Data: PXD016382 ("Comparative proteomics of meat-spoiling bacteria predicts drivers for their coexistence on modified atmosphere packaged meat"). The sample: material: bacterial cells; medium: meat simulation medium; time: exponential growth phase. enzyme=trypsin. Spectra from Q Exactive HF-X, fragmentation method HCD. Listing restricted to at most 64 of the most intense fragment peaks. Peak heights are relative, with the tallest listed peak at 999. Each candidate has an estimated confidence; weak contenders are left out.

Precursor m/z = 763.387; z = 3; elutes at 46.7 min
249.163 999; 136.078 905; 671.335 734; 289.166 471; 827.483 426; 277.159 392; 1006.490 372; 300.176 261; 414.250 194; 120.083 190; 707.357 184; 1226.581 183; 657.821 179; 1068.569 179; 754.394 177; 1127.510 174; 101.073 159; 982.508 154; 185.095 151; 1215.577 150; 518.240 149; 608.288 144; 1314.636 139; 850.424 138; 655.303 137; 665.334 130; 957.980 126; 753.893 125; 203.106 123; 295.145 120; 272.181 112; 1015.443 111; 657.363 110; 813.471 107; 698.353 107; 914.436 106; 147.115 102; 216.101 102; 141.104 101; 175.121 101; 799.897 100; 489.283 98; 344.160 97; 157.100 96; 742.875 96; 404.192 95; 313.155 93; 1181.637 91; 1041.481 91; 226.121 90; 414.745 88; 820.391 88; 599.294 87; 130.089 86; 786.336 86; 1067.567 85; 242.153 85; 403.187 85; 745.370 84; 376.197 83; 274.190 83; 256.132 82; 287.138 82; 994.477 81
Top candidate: YLPSQTNAVVSITQMHGGN(+0.98)NR - 0.95
Calculated monoisotopic mass: 2287.1015 Da
Share of listed intensity explained: 61%
Cleavages seen: 15 of 20
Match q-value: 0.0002
Precursor neutral mass: 2287.139 Da
What each peak is: 101.073 is imm(Q), 136.078 is imm(Y), 157.100 is internal PS-CO, 175.121 is y1, 185.095 is internal PS, 216.101 is internal SQ, 249.163 is a2, 277.159 is b2, 287.138 is internal TNA, 289.166 is y2, 295.145 is internal PSQ-H2O, 313.155 is internal PSQ, 344.160 is internal QTN, 404.192 is y3, 518.240 is y5, 608.288 is y11++, 655.303 is y6, 657.821 is y12++, 671.335 is y19+++, 698.353 is y13-H2O++, 707.357 is y13++, 742.875 is y14++, 786.336 is y7, 799.897 is y15++, 850.424 is y16++, 957.980 is y18++, 1006.490 is y19++, 1015.443 is y9, 1215.577 is y11, 1314.636 is y12